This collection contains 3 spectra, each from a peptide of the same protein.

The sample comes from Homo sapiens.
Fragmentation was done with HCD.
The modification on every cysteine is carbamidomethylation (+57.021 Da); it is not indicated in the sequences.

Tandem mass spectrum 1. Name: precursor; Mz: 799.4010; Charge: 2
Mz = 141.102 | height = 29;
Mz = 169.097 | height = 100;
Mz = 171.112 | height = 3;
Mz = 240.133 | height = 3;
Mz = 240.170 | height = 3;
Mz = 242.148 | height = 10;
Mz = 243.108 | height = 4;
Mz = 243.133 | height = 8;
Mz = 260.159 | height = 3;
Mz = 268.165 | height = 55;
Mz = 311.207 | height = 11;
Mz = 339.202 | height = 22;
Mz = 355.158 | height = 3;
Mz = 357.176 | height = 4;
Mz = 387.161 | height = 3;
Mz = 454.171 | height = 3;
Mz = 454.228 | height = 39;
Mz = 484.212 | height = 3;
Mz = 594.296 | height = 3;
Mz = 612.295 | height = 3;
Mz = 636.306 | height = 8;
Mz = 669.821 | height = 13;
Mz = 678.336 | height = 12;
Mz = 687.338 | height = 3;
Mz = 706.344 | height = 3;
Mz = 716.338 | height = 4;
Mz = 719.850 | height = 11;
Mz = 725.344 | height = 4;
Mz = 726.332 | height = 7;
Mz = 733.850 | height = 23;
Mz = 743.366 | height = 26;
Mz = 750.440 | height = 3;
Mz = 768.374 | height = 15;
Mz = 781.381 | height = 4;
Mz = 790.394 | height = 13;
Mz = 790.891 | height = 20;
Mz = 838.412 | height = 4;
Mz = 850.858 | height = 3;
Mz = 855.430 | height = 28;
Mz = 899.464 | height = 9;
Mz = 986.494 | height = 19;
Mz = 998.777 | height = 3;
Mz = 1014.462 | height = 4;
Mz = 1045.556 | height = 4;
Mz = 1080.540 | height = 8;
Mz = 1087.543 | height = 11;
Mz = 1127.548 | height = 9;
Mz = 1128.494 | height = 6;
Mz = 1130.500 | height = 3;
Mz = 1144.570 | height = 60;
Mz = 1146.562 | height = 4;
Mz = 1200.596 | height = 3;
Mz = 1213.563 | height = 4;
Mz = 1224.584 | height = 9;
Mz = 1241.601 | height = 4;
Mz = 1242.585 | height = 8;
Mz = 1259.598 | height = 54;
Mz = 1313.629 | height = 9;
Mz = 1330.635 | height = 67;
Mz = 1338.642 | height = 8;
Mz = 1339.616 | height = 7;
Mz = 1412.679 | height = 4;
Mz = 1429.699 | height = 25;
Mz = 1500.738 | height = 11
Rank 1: PAVAN(deam)GTSRPQGSNQL
Estimated probability: 99%
What each peak is: 169.097 b2, 1330.635 y13, 1144.570 y11, 268.165 b3, 1259.598 y12, 454.228 b5, 141.102 a2, 855.430 b9, 743.366 y7, 1429.699 y14, 733.850 b15²⁺, 339.202 b4, 790.891 precursor-NH3²⁺, 986.494 y9, 790.394 precursor-H2O²⁺, 669.821 b14²⁺, 311.207 a4, 1500.738 y15, 1087.543 y10, 242.148 y2-H2O, 1127.548 y11-NH3, 1224.584 b13, 899.464 y8, 243.133 y2-NH3, 1338.642 b14, 1080.540 b11, 726.332 y7-NH3, 1412.679 y14-NH3, 243.108 internal-NQ, 357.176 y3-NH3, 838.412 b9-NH3, 387.161 internal-QGSN, 260.159 y2, 240.170 a3, 484.212 internal-PQGSN, 612.295 b7, 171.112 internal-AV, 706.344 y14-H2O²⁺

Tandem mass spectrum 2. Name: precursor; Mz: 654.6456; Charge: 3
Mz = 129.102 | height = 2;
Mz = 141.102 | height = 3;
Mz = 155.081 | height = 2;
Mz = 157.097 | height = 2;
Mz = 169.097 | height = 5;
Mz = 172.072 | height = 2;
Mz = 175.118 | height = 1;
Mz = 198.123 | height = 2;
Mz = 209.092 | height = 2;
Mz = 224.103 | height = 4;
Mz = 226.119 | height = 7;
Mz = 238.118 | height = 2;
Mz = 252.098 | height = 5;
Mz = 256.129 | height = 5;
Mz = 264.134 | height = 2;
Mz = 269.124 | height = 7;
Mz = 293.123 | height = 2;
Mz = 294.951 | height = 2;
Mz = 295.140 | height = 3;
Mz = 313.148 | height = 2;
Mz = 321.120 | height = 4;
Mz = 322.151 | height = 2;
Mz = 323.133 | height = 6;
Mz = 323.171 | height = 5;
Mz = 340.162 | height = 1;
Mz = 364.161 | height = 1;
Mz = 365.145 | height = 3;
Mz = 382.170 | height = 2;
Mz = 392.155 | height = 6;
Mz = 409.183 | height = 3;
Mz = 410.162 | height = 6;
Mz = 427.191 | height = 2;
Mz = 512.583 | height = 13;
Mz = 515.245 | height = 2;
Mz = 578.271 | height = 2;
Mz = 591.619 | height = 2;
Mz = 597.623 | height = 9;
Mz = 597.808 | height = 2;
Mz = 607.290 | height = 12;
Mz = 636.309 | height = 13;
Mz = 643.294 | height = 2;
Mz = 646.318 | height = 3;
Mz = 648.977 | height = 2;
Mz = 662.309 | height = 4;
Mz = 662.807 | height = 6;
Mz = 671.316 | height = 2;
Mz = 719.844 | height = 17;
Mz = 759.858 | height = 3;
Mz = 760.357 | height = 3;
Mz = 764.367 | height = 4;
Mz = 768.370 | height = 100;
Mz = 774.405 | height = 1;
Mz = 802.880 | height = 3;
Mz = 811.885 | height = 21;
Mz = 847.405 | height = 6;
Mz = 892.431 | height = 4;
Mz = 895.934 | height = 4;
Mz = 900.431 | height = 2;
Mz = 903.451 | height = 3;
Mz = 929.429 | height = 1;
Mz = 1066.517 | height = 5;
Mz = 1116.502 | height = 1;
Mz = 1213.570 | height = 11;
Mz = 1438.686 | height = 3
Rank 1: NGPASPPQPSHQQPYNSR
Estimated probability: 99%
What each peak is: 768.370 y13²⁺, 811.885 y14²⁺, 719.844 y12²⁺, 636.309 y5, 607.290 y10²⁺, 1213.570 y10, 597.623 y16³⁺, 269.124 b3, 226.119 internal-PQ, 410.162 b5-NH3, 662.807 y11-NH3²⁺, 847.405 y15²⁺, 323.133 b4-NH3, 252.098 b3-NH3, 256.129 internal-PAS, 323.171 internal-PPQ, 169.097 internal-PA, 895.934 y16²⁺, 892.431 y7, 764.367 y6, 662.309 y11-H2O²⁺, 760.357 y13-NH3²⁺ iso1, 1438.686 y12, 295.140 internal-QPS-H2O, 409.183 b5-H2O, 365.145 internal-YNS, 802.880 y14-H2O²⁺, 759.858 y13-NH3²⁺, 141.102 internal-PA-CO, 238.118 internal-PAS-H2O, 671.316 y11²⁺, 427.191 b5, 313.148 internal-QPS, 578.271 internal-PSHQQ, 515.245 y8²⁺, 172.072 b2, 155.081 internal-GP, 322.151 b4-H2O, 198.123 internal-PQ-CO, 175.118 y1, 340.162 b4

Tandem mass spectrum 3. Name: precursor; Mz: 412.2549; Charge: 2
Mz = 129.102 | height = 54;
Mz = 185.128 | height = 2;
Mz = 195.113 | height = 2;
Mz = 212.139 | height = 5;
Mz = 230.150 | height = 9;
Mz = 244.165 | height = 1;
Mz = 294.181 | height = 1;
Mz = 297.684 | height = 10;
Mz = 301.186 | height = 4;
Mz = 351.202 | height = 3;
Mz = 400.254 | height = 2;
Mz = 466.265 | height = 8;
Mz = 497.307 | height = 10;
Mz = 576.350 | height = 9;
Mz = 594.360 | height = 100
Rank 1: TKPPVGPK
Estimated probability: 99%
What each peak is: 594.360 y6, 129.102 y1-H2O, 297.684 y6²⁺, 497.307 y5, 230.150 b2, 212.139 b2-H2O, 301.186 y3, 351.202 internal-PPVG, 195.113 internal-PP, 400.254 y4, 294.181 internal-PPV, 244.165 y2

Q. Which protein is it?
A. ELL-associated factor 1 (EAF1, Q96JC9).

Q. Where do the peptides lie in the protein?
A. TKPPVGPK (149-156), NGPASPPQPSHQQPYNSR (216-233), PAVANGTSRPQGSNQL (234-249).

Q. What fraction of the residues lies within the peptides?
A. Covered: 42 of 268 residues = 16%.